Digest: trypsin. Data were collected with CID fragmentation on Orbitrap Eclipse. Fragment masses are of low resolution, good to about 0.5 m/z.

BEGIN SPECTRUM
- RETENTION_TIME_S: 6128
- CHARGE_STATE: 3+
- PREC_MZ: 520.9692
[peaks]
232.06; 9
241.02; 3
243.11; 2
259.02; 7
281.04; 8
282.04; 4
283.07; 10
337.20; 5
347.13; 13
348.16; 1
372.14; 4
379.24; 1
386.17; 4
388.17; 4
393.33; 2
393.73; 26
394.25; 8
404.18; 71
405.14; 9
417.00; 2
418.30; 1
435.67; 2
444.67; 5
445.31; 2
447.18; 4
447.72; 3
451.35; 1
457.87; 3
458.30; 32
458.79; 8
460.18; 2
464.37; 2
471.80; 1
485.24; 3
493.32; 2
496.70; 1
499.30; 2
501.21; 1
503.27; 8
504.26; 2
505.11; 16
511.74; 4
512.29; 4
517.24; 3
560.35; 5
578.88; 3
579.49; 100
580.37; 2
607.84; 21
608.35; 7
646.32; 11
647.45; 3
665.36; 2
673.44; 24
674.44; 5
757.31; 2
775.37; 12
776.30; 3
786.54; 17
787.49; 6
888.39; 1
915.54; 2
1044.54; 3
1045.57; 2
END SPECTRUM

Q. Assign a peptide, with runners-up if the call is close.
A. (tmtpro)-IAALIEELGDGR (confidence 99%)

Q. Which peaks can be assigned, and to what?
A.
y2: 232.06
y3: 347.13
y4-H2O: 386.17
y7++: 388.17
b5++: 393.73
y4: 404.18
y4 iso1: 405.14
b1: 418.30
y8++: 444.67
b6++: 458.30
y5: 517.24
b3: 560.35
b8++: 579.49
b9++: 607.84
y6: 646.32
y6 iso1: 647.45
b4: 673.44
b4 iso1: 674.44
y7: 775.37
y7 iso1: 776.30
b5: 786.54
b5 iso1: 787.49
y8: 888.39
b6: 915.54
b7: 1044.54
b7 iso1: 1045.57

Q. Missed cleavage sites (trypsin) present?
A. Missed cleavages: none.

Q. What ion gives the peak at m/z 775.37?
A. The ion observed at m/z 775.37 is y7. It represents the last 7 residues (EELGDGR), charge 1+.

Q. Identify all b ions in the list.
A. b1, b3, b4, b5, b6, b7, b8 and b9.

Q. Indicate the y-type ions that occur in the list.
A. y2, y3, y4, y5, y6, y7 and y8.